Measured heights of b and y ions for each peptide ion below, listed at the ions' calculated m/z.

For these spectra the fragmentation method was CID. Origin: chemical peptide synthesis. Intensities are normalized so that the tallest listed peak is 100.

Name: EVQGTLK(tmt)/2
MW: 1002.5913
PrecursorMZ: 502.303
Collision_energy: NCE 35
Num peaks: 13
229.12 3 b(2)
324.22 2 y(4)^2
357.18 12 b(3)
376.28 100 y(1)
388.25 71 y(5)^2
414.20 5 b(4)
437.78 5 y(6)^2
489.36 64 y(2)
515.25 10 b(5)
590.41 10 y(3)
628.33 29 b(6)
647.43 36 y(4)
775.49 7 y(5)

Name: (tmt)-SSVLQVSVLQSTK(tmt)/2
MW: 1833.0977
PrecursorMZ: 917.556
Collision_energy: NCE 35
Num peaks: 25
317.20 7 b(1)
376.28 30 y(1)
404.23 24 b(2)
477.32 17 y(2)
503.30 42 b(3)
564.36 41 y(3)
616.39 41 b(4)
692.41 40 y(4)
744.45 81 b(5)
759.46 2 y(12)^2
805.50 56 y(5)
843.51 93 b(6)
904.57 22 y(6)
930.55 21 b(7)
991.60 100 y(7)
1029.61 27 b(8)
1090.67 44 y(8)
1142.70 27 b(9)
1218.73 40 y(9)
1270.76 18 b(10)
1331.81 34 y(10)
1357.79 7 b(11)
1430.88 6 y(11)
1458.84 8 b(12)
1517.91 9 y(12)

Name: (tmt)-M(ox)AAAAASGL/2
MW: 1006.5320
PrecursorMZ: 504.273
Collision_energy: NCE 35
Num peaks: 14
189.12 2 y(2)
276.16 6 y(3)
347.19 5 y(4)
377.21 2 b(1)
418.23 11 y(5)
448.24 100 b(2)
489.27 18 y(6)
519.28 2 b(3)
590.32 4 b(4)
631.34 12 y(8)
661.35 7 b(5)
732.39 13 b(6)
819.42 6 b(7)
876.44 2 b(8)

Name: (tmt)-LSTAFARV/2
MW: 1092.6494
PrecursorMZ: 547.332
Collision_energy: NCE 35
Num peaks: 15
246.65 1 y(4)^2
274.19 3 y(2)
343.25 24 b(1)
345.22 4 y(3)
376.21 3 y(7)^2
430.29 11 b(2)
488.79 100 b(7)^2
492.29 2 y(4)
531.33 16 b(3)
563.33 7 y(5)
602.37 34 b(4)
664.38 11 y(6)
749.44 58 b(5)
751.41 57 y(7)
820.48 43 b(6)

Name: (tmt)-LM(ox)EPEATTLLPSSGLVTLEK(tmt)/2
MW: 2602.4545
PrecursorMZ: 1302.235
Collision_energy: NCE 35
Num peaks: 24
376.28 4 y(1)
505.32 5 y(2)
618.40 5 y(3)
619.33 9 b(3)
719.45 12 y(4)
818.52 5 y(5)
845.43 5 b(5)
916.46 5 b(6)
988.62 5 y(7)
1017.51 4 b(7)
1075.66 5 y(8)
1118.56 5 b(8)
1162.69 4 y(9)
1231.64 16 b(9)
1259.74 100 y(10)
1344.73 38 b(10)
1372.82 23 y(11)
1485.91 7 y(12)
1586.96 9 y(13)
1688.00 7 y(14)
1759.04 5 y(15)
1885.02 2 b(16)
1985.14 14 y(17)
1986.07 12 b(17)

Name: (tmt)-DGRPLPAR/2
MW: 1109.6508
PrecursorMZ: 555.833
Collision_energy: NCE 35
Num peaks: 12
175.12 5 y(1)
343.21 4 y(3)
345.20 26 b(1)
383.74 100 y(7)^2
402.22 1 b(2)
433.26 1 b(6)^2
456.29 2 y(4)
468.78 12 b(7)^2
709.45 1 y(6)
766.47 18 y(7)
768.46 2 b(5)
936.55 8 b(7)

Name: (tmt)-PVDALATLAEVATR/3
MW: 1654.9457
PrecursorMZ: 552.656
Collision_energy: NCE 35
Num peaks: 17
175.12 2 y(1)
276.17 95 y(2)
323.68 7 y(6)^2
347.20 29 y(3)
446.27 20 y(4)
466.26 7 y(9)^2
522.81 15 y(10)^2
541.32 41 b(3)
575.31 37 y(5)
612.36 15 b(4)
646.35 100 y(6)
725.44 7 b(5)
759.44 7 y(7)
796.48 12 b(6)
860.48 7 y(8)
897.52 5 b(7)
931.52 5 y(9)

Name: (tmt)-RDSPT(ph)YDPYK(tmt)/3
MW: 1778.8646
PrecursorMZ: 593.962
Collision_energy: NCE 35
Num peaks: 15
251.15 3 b(2)^2
294.67 2 b(3)^2
318.70 3 y(3)^2
343.20 2 b(4)^2
376.28 8 y(1)
433.70 3 b(5)^2
457.74 1 y(5)^2
501.30 5 b(2)
515.23 8 b(6)^2
539.34 3 y(2)
572.75 73 b(7)^2
636.39 100 y(3)
640.29 3 y(8)^2
751.42 7 y(4)
914.48 7 y(5)

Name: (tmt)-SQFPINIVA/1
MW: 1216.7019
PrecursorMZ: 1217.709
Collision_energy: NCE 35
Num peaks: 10
445.26 10 b(2)
592.33 36 b(3)
626.39 3 y(6)
689.38 4 b(4)
773.46 4 y(7)
802.47 23 b(5)
901.51 2 y(8)
916.51 51 b(6)
1029.59 100 b(7)
1128.66 92 b(8)